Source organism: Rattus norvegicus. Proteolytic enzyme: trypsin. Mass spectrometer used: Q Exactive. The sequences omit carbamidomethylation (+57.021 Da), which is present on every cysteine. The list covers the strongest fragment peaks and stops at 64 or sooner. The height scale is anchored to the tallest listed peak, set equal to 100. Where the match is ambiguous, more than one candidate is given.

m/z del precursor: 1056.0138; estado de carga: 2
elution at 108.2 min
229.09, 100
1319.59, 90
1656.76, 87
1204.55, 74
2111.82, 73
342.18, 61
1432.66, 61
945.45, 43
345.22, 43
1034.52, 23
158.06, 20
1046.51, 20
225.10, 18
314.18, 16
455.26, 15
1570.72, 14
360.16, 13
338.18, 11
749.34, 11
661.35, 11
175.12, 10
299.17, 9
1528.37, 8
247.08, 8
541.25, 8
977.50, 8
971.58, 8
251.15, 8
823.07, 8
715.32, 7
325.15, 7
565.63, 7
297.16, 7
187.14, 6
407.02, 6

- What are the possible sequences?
  (carb)-NALISHLDGTTPVCEDIGR
Confidence in the match: 90%

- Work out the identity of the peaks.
  229.09,b2
1319.59,y12
1656.76,y15
1204.55,y11
342.18,b3
1432.66,y13
945.45,y8
345.22,y3
158.06,b1
1046.51,y9
225.10,internal SH
314.18,a3
455.26,b4
338.18,internal ISH
749.34,y6
661.35,b6-H2O
175.12,y1
977.50,y18^2+
251.15,internal HL
325.15,b3-NH3